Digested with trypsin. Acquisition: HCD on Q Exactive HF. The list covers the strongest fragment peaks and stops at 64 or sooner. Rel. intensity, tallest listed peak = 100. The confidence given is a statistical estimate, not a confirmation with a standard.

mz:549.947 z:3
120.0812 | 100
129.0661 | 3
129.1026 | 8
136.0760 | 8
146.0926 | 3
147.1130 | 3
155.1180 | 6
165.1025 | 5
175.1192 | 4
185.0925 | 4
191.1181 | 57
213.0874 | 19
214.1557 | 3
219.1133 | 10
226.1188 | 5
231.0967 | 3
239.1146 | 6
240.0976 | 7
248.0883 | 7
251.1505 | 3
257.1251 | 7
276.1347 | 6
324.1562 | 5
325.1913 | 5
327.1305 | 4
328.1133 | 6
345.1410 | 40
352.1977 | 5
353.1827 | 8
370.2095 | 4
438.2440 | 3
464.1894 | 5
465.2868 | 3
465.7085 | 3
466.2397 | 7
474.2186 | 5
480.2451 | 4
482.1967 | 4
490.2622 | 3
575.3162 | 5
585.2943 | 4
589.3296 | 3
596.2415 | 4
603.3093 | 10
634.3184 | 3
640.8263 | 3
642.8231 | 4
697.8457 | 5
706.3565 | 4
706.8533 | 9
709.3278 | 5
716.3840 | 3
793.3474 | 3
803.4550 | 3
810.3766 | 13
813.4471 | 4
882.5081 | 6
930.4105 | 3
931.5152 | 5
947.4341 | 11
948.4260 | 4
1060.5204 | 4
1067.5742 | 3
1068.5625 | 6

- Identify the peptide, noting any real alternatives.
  {"AFQQLLHTLNHPDN": 0.99}

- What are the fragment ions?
  120.0812 [imm. F], 185.0925 [PD-CO internal], 191.1181 [a2], 213.0874 [PD internal], 219.1133 [b2], 239.1146 [HT internal], 248.0883 [y2], 251.1505 [LH internal], 257.1251 [QQ internal], 276.1347 [FQ internal], 327.1305 [y3-H2O], 328.1133 [y3-NH3], 345.1410 [y3], 352.1977 [LHT internal], 370.2095 [QQL internal], 464.1894 [y4-H2O], 465.7085 [y8-NH3++], 466.2397 [HTLN internal], 474.2186 [y8++], 482.1967 [y4], 596.2415 [y5], 642.8231 [y11-NH3++], 706.3565 [y12-H2O++], 706.8533 [y12-NH3++], 709.3278 [y6], 793.3474 [y7-NH3], 810.3766 [y7], 930.4105 [y8-NH3], 947.4341 [y8], 1060.5204 [y9]

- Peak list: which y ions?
  y2, y3, y4, y5, y6, y7, y8 and y9.

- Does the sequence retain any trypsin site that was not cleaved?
  It has none.

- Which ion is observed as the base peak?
  m/z 120.0812 is identified as imm. F, representing the immonium ion of phenylalanine.